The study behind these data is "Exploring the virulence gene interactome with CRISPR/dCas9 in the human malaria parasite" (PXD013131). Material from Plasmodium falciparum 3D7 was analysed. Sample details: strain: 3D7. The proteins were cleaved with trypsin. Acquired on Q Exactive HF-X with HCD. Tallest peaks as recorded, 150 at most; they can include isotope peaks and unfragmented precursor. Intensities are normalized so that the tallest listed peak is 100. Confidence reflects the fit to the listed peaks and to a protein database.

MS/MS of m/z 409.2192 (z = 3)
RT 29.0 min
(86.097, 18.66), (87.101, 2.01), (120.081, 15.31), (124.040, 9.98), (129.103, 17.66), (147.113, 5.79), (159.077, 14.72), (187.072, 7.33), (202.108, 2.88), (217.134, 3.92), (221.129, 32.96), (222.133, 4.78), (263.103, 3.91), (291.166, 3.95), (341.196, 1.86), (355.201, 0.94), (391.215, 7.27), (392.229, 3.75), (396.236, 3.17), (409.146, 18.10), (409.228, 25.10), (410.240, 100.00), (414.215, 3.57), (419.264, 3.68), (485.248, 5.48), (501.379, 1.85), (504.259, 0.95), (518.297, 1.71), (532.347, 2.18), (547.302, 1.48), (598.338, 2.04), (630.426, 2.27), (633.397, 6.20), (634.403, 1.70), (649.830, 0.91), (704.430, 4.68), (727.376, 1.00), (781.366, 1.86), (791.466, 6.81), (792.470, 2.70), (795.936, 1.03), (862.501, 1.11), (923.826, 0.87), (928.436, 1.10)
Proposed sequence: TFDASATIKGSK (prob. 0.99)
PTMs: none
Bonds covered: 8 of 11
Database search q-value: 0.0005
Protein's organism: Plasmodium falciparum
Measured neutral mass: 1224.636 Da
Order not fixed by the main ion series: T1-D3, G10-S11
Peak labels: imm L/I 86.097 | imm L/I M+1 87.101 | imm F 120.081 | y1-H2O 129.103 | y1 147.113 | internal AS 159.077 | internal DA 187.072 | a2 221.129 | a2 M+1 222.133 | internal FD 263.103 | y3 291.166 | y8(2+) 396.236 | y4 419.264 | y5 532.347 | y6 633.397 | y6 M+1 634.403 | y7 704.430 | y8 791.466 | y8 M+1 792.470 | y9 862.501